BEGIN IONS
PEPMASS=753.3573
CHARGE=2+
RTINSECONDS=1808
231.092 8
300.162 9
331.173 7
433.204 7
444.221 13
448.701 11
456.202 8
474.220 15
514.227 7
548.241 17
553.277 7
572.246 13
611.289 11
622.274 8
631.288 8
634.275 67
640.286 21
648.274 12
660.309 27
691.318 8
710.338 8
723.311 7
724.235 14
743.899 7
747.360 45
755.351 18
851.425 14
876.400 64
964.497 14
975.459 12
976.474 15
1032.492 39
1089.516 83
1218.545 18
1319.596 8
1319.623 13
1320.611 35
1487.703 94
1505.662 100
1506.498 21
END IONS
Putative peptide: SVTEGGVELSNEER 0.99
Modified residues: none
Chemical formula: C60H100N18O27
Precursor mass error: -0.3 ppm
Intensity explained: 43%
Bonds covered: 9 of 13
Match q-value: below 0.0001
Precursor neutral mass: 1504.700 Da
Residues whose order the peaks leave open: S1-V2, S10-N11, E12-R14
Annotated peaks: 433.20 = y3+, 456.20 = b5-H2O+, 474.22 = b5+, 634.28 = y5+, 660.31 = y12++, 747.36 = y6+, 876.40 = y7+, 975.46 = y8+, 1032.49 = y9+, 1089.52 = y10+, 1218.55 = y11+, 1319.60 = y12+

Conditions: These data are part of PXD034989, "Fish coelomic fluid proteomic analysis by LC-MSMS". The enzyme used for digestion was trypsin. The instrument in this experiment was timsTOF Pro.